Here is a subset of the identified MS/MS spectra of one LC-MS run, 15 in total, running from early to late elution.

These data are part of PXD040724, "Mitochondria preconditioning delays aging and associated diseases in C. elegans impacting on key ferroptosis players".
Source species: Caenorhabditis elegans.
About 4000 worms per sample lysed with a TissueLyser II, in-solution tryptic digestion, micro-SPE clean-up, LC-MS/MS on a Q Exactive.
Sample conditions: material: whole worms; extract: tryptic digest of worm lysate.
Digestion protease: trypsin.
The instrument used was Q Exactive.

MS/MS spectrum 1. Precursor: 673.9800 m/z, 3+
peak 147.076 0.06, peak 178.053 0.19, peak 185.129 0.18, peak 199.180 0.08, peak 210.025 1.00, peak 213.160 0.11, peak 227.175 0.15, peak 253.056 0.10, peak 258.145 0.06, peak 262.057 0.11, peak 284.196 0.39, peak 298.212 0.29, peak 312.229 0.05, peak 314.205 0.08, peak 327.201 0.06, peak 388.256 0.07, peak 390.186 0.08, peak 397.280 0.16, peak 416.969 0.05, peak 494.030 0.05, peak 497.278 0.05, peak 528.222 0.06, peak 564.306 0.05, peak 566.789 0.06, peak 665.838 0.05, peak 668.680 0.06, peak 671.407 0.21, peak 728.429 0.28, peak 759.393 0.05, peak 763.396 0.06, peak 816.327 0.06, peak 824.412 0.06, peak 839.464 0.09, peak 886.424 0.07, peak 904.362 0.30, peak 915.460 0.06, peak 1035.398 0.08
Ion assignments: 388.256 y3 +IQK, 671.407 y6 +PSV, 728.429 y7 +G, 528.222 b5, 904.362 b9, 1035.398 b10 +M, 258.145 y2-NH3, 327.201 y6-H2O++, 839.464 y8-NH3
Suggested sequence: AMTHSFGGDMEQGPSVIQK - 90%
PTMs: none
Calculated monoisotopic mass: 2018.9190 Da

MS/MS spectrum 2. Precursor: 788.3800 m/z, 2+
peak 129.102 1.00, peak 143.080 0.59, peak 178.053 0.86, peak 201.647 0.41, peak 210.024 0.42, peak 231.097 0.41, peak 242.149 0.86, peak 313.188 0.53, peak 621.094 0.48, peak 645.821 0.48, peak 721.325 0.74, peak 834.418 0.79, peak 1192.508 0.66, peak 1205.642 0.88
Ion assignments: 721.325 y6, 834.418 y7 +I, 1192.508 y10 +DNE, 143.080 b2 +AA, 242.149 b3 +V, 313.188 b4 +A
Suggested sequence: AAVAADNEIC[Carbamidomethyl]SEIGR - 90%
PTMs: carbamidomethylation on C10
Calculated monoisotopic mass: 1574.7359 Da

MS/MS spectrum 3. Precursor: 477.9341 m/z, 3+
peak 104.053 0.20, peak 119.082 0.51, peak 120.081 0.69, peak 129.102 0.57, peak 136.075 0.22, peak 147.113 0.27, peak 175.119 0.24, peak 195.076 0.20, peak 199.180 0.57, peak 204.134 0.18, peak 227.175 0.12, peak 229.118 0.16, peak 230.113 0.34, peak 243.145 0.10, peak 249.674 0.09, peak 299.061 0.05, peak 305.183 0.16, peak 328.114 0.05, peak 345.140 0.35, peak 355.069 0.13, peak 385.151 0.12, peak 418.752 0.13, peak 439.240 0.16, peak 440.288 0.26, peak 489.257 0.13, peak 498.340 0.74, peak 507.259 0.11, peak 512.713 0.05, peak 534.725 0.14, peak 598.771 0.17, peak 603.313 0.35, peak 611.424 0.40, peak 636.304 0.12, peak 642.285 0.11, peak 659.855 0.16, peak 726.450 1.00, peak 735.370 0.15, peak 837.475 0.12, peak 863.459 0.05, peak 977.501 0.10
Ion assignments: 147.113 y1 +K, 204.134 y2 +G, 305.183 y3 +T, 507.259 y5 +MA, 636.304 y6 +E, 735.370 y7 +V, 863.459 y8 +K, 977.501 y9 +N, 489.257 y9++, 603.313 y11++ +DI, 659.855 y12++ +I, 227.175 b2 +II, 129.102 y1-H2O, 199.180 a2, 230.113 internal ATG, 104.053 imm M
Suggested sequence: IIDINKVEMATGK - 99%
PTMs: none
Calculated monoisotopic mass: 1430.7803 Da

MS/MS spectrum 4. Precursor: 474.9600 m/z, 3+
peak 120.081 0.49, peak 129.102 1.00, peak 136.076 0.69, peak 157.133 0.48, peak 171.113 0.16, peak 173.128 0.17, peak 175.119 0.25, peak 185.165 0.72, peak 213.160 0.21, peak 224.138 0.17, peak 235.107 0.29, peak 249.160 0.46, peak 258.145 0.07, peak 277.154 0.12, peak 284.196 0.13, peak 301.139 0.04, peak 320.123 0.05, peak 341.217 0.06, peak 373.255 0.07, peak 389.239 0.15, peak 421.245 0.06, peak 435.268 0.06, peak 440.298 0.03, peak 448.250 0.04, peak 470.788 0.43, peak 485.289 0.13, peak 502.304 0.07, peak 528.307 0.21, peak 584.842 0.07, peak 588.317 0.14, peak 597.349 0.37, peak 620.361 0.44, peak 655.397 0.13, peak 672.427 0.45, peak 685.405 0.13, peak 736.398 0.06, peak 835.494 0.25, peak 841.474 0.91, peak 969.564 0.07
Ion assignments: 175.119 y1 +R, 373.255 y3 +VV, 502.304 y4 +E, 841.474 y7 +PEL, 421.245 y7++, 969.564 y8 +K, 485.289 y8++, 655.397 y11++ +VQL, 213.160 b2 +IV, 341.217 b3 +Q, 597.349 y10-NH3++, 185.165 a2
Suggested sequence: IVQLKPELEVVR - 99%
PTMs: none
Calculated monoisotopic mass: 1421.8606 Da

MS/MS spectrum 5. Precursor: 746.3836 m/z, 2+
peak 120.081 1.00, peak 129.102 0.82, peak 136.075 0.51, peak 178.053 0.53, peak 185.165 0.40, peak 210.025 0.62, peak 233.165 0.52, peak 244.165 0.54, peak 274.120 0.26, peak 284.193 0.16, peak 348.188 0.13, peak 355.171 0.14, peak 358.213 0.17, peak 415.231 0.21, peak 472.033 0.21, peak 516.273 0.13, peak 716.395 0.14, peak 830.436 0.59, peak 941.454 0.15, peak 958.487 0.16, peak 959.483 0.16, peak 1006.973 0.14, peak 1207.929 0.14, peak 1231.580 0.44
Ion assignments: 244.165 y2 +PK, 358.213 y3 +N, 415.231 y4 +G, 516.273 y5 +T, 716.395 y7 +SL, 830.436 y8 +N, 958.487 y9 +Q, 348.188 b3 +LFS, 129.102 y1-H2O, 941.454 y9-NH3, 1231.580 b11-NH3, 233.165 a2, 274.120 internal SW, 120.081 imm F, 959.483 y9 isotope
Suggested sequence: LFSWQNSLTGNPK - 99%
PTMs: none
Calculated monoisotopic mass: 1490.7518 Da

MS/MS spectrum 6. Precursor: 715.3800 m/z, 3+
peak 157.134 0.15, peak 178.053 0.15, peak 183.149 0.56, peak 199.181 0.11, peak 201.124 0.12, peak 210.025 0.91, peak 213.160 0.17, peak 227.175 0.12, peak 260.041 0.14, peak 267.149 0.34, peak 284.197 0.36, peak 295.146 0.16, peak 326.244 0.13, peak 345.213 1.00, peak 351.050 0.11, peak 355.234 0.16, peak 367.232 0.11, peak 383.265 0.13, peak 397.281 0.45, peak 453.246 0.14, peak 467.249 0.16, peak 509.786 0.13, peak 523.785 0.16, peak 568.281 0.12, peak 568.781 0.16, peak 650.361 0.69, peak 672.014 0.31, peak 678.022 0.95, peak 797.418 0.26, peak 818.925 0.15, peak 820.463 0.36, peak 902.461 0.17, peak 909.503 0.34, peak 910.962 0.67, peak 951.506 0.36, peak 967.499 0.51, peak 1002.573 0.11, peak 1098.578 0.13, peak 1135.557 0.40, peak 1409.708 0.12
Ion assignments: 345.213 y3 +PTK, 650.361 y6 +PAH, 820.463 y8 +GL, 951.506 y9 +M, 1098.578 y10 +F, 910.962 y17++, 967.499 y18++ +L, 909.503 b9, 523.785 b10++ +H, 467.249 y9-H2O++, 183.149 a2
Suggested sequence: LPLGQATIDHFMGLPAHPTK - 90%
PTMs: none
Calculated monoisotopic mass: 2143.1248 Da

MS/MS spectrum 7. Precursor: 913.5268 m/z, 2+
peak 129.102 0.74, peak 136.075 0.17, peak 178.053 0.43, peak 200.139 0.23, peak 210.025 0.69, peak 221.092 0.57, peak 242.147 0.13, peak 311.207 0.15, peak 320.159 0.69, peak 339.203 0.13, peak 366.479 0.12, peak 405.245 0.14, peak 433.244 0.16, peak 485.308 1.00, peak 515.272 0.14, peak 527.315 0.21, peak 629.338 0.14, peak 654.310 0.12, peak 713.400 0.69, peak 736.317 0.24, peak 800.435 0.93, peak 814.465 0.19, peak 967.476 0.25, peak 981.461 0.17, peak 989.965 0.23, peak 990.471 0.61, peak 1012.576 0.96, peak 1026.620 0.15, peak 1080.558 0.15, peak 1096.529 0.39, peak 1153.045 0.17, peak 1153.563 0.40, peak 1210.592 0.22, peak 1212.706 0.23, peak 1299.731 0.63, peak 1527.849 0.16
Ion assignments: 485.308 y5, 713.400 y7 +PM, 800.435 y8 +S, 1012.576 y10 +VL, 1212.706 y12 +TV, 1299.731 y13 +S, 1527.849 y15 +DL, 200.139 b2 +AK, 527.315 b5 +VDL, 814.465 b8 +STV, 1026.620 b10 +VL, 129.102 y1-H2O, 339.203 internal PGAI
Suggested sequence: AKVDLSTVVLSPMPGAIK - 90%
PTMs: none
Calculated monoisotopic mass: 1825.0383 Da

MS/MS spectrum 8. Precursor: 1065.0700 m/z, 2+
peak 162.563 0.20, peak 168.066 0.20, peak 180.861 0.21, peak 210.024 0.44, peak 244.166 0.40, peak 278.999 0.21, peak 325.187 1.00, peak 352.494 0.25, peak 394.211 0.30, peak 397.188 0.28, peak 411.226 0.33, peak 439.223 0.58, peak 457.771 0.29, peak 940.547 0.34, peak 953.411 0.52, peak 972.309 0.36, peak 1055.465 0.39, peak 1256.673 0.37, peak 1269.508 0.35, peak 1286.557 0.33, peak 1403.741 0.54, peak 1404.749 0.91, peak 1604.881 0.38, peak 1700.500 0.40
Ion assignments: 244.166 y2 +PK, 940.547 y10, 1256.673 y14, 1403.741 y15 +F, 325.187 b3 +NPL, 439.223 b4 +N, 1404.749 y15 isotope
Suggested sequence: NPLNSTVFAASSPAATVASVPK - 90%
PTMs: none
Calculated monoisotopic mass: 2128.1164 Da

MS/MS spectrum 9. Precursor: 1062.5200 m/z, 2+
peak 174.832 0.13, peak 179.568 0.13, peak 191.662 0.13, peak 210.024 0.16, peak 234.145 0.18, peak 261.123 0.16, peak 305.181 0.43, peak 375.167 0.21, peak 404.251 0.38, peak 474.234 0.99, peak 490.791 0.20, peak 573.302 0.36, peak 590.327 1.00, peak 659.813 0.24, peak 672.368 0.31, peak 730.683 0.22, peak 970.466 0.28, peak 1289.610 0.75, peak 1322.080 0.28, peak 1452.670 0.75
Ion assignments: 234.145 y2 +SK, 305.181 y3 +A, 404.251 y4 +V, 590.327 y5 +W, 1289.610 y11, 1452.670 y12 +Y, 474.234 b4, 573.302 b5 +V, 672.368 b6 +V, 261.123 internal PY, 375.167 internal PYN
Suggested sequence: VPYNVVYDQDNNIWVASK - 90%
PTMs: none
Calculated monoisotopic mass: 2123.0324 Da

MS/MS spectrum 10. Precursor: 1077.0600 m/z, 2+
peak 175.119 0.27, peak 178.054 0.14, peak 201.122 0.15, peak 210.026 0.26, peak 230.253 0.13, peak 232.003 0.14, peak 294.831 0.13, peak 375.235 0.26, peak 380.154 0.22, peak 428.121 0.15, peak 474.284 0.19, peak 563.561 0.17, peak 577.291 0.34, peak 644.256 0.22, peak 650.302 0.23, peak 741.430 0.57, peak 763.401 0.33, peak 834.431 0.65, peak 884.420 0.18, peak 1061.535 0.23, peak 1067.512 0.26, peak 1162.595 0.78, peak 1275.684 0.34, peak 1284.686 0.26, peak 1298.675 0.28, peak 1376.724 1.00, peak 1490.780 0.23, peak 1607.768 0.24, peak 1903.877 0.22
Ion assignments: 175.119 y1 +R, 375.235 y3 +SI, 577.291 y5 +SD, 763.401 y7 +SV, 834.431 y8 +A, 1162.595 y11 +TNL, 1275.684 y12 +L, 1376.724 y13 +T, 201.122 internal SL
Suggested sequence: ANYDSLLTLTNLASVSDSIR - 90%
PTMs: none
Calculated monoisotopic mass: 2152.1012 Da

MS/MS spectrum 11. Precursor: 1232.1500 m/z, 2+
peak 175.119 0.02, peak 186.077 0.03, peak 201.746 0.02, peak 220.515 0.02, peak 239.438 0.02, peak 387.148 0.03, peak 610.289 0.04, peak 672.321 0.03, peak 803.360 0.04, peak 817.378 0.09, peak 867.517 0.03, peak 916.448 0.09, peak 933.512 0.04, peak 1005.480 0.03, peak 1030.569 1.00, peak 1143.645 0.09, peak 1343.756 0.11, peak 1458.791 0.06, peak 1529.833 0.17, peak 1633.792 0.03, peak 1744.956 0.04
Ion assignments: 175.119 y1 +R, 610.289 y5, 933.512 y8 +PLI, 1030.569 y9 +P, 1143.645 y10 +I, 1343.756 y12 +LS, 1458.791 y13 +D, 1529.833 y14 +A, 1005.480 b10, 803.360 b8-H2O, 916.448 b9-H2O, 387.148 internal VGDD
Suggested sequence: YAVGDDVTIADLSIPPLIYSANR - 90%
PTMs: none
Calculated monoisotopic mass: 2462.2693 Da

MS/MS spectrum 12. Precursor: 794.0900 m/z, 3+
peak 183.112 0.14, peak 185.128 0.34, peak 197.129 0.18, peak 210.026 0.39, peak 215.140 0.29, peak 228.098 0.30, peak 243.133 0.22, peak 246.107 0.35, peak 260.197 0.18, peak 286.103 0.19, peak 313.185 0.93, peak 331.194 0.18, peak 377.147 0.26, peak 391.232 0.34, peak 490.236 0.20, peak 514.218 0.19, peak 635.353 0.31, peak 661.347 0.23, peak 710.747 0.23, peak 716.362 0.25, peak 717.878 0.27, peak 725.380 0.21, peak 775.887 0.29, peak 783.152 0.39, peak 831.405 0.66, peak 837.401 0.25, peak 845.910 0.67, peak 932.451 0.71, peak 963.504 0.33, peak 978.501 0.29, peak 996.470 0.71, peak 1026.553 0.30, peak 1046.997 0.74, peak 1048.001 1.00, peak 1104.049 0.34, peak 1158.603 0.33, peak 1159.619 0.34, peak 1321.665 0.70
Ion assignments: 391.232 y3 +PFK, 635.353 y5 +PF, 932.451 y7 +HC[Carbamidomethyl], 1158.603 y9 +LI, 1321.665 y10 +Y, 661.347 y10++, 717.878 y11++ +L, 185.128 b2 +AL, 313.185 b3 +Q
Suggested sequence: ALQLEYIDLYLIHC[Carbamidomethyl]PFPFK - 90%
PTMs: carbamidomethylation on C14
Calculated monoisotopic mass: 2379.2337 Da

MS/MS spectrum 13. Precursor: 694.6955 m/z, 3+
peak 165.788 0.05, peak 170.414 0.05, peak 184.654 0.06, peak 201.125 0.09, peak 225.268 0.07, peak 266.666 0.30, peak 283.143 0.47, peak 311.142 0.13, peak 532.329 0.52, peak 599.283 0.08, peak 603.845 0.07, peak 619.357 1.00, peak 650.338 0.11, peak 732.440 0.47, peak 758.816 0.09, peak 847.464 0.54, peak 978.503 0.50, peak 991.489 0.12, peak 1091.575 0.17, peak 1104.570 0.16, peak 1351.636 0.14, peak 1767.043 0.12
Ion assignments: 532.329 y4, 266.666 y4++, 619.357 y5 +S, 732.440 y6 +I, 847.464 y7 +D, 978.503 y8 +M, 1091.575 y9 +L, 311.142 b2 +YF, 991.489 b8, 1104.570 b9 +L, 283.143 a2, 201.125 internal SL
Suggested sequence: YFESLHTLLMDISPLFR - 90%
PTMs: none
Calculated monoisotopic mass: 2081.0656 Da

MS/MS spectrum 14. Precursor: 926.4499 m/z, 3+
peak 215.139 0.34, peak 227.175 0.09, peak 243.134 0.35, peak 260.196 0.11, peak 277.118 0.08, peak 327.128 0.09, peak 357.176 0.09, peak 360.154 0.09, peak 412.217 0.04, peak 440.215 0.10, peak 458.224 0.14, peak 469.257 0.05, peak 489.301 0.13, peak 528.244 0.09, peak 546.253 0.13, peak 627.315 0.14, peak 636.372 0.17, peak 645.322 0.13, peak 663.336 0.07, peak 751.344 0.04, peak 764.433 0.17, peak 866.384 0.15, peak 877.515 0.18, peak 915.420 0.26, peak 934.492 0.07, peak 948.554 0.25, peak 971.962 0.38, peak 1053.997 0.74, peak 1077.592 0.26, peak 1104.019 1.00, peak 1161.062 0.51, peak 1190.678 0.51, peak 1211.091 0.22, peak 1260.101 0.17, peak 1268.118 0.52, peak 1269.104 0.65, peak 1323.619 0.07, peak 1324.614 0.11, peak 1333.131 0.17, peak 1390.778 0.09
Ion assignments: 469.257 y3 +FFR, 915.420 y14++, 971.962 y15++ +I, 1104.019 y17++ +TY, 1211.091 y19++ +TL, 243.134 b2 +IE, 357.176 b3 +N, 458.224 b4 +T, 1323.619 y21-H2O++, 440.215 b4-H2O, 215.139 a2
Suggested sequence: IENTLTYIVTELDEMEREEFFR - 90%
PTMs: none
Calculated monoisotopic mass: 2776.3266 Da

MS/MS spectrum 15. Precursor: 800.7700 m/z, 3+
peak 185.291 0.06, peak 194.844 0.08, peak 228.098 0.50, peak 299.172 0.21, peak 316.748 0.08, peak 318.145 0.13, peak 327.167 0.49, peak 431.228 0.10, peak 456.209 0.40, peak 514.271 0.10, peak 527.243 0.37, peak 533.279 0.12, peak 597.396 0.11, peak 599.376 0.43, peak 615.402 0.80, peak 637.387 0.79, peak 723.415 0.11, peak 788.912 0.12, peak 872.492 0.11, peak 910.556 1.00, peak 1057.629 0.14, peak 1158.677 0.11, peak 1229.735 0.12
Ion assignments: 599.376 y5, 910.556 y8 +PTL, 1057.629 y9 +F, 1158.677 y10 +T, 228.098 b2 +[Acetyl]-AN, 327.167 b3 +V, 456.209 b4 +E, 527.243 b5 +A, 299.172 a3, 318.145 internal PGY, 431.228 internal IPGY
Suggested sequence: [Acetyl]-ANVEAIPGYLTATFPTLPIEIK - 90%
PTMs: acetylation on the N-terminus
Calculated monoisotopic mass: 2399.2988 Da